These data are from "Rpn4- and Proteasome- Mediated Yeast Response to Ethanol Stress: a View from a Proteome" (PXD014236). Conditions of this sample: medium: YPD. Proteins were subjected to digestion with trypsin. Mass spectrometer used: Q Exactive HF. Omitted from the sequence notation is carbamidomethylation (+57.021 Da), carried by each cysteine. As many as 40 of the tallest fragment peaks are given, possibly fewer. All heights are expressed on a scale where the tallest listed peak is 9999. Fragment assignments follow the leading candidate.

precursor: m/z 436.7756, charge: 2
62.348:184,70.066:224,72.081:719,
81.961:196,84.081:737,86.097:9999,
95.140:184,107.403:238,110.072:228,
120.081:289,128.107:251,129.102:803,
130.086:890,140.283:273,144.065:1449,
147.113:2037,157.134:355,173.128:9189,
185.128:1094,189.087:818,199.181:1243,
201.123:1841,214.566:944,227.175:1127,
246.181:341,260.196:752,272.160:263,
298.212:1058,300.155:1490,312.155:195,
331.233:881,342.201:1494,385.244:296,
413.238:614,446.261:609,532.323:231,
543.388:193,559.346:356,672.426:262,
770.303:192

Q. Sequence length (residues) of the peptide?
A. The peptide is 8 residues long.

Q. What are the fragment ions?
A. y1+ +K = 147.113; y2+ +L = 260.196; y3+ +A = 331.233; y4+ +D = 446.261; y5+ +L = 559.346; y6+ +L = 672.426; b2+ +SL = 201.123; y1-H2O+ = 129.102; y1-NH3+ = 130.086; a2+ = 173.128; int AL-CO = 157.134; int AL = 185.128; int LL-CO = 199.181; int LL = 227.175; int LDA = 300.155; int LLD = 342.201; int LLDA = 413.238; immonium K-NH3 = 84.081; immonium L/I = 86.097

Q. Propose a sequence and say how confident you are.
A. SLLLDALK, probability 0.99

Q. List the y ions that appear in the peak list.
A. y1, y2, y3, y4, y5 and y6.

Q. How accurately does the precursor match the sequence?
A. The error is -1.4 ppm relative to the theoretical m/z of 436.7762.

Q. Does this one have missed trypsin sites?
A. Missed sites: 0.